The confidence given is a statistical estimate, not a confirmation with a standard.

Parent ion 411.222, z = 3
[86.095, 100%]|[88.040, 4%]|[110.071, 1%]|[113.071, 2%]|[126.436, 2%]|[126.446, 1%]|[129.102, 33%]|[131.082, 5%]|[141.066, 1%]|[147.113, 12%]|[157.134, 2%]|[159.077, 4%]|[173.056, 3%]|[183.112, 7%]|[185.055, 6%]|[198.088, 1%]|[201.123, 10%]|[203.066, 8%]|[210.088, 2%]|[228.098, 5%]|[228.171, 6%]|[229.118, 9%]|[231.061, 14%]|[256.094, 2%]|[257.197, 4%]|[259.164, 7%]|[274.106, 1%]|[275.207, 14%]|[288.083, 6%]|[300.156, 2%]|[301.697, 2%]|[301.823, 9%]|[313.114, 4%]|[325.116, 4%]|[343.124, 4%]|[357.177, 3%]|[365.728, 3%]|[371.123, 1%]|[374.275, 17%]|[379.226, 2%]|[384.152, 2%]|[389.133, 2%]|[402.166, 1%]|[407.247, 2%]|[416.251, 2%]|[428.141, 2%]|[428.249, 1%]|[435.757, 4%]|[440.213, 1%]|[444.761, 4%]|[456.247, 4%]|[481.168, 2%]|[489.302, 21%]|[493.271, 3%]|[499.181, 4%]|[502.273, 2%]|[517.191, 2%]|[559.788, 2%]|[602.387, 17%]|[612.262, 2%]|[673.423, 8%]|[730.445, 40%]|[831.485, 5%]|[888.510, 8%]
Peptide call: IDDGTGAIDVKK
Estimated confidence: confident, 99%
Mods: none
Chemical formula: C52H90N14O20
Calculated mass: 1230.6456 Da
Matched intensity: 82%
Bonds covered: 11 of 11
Order not shown by the fragments: none
Peak assignments:
[86.095, 100%] L/I immonium|[88.040, 4%] D immonium|[110.071, 1%] ?|[113.071, 2%] ?|[126.436, 2%] ?|[126.446, 1%] ?|[129.102, 33%] y1-H2O|[131.082, 5%] int GT-CO|[141.066, 1%] int GT-H2O|[147.113, 12%] y1|[157.134, 2%] ?|[159.077, 4%] int GT|[173.056, 3%] int DG|[183.112, 7%] ?|[185.055, 6%] ?|[198.088, 1%] ?|[201.123, 10%] a2|[203.066, 8%] int DD-CO|[210.088, 2%] ?|[228.098, 5%] ?|[228.171, 6%] int VK|[229.118, 9%] b2|[231.061, 14%] int DD|[256.094, 2%] ?|[257.197, 4%] y2-H2O|[259.164, 7%] ?|[274.106, 1%] ?|[275.207, 14%] y2|[288.083, 6%] int DDG|[300.156, 2%] int AID|[301.697, 2%] y5(2+)|[301.823, 9%] ?|[313.114, 4%] ?|[325.116, 4%] ?|[343.124, 4%] ?|[357.177, 3%] int GAID|[365.728, 3%] y7(2+)|[371.123, 1%] ?|[374.275, 17%] y3|[379.226, 2%] ?|[384.152, 2%] ?|[389.133, 2%] int DDGT|[402.166, 1%] ?|[407.247, 2%] y8-H2O(2+)|[416.251, 2%] y8(2+)|[428.141, 2%] ?|[428.249, 1%] ?|[435.757, 4%] y9-H2O(2+)|[440.213, 1%] ?|[444.761, 4%] y9(2+)|[456.247, 4%] ?|[481.168, 2%] ?|[489.302, 21%] y4|[493.271, 3%] y10-H2O(2+)|[499.181, 4%] ?|[502.273, 2%] y10(2+)|[517.191, 2%] ?|[559.788, 2%] y11(2+)|[602.387, 17%] y5|[612.262, 2%] b7-H2O|[673.423, 8%] y6|[730.445, 40%] y7|[831.485, 5%] y8|[888.510, 8%] y9

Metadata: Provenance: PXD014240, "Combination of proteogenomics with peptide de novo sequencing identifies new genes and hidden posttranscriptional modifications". Organism(s): Sordaria macrospora. Conditions of this sample: strain: R19027 (wild type); genotype: wild type; genome: PRJNA391581; material: mycelium; time: 7 days; medium: BMM liquid medium; method: trypsin digestion, pH 8. The peptides result from digestion with trypsin.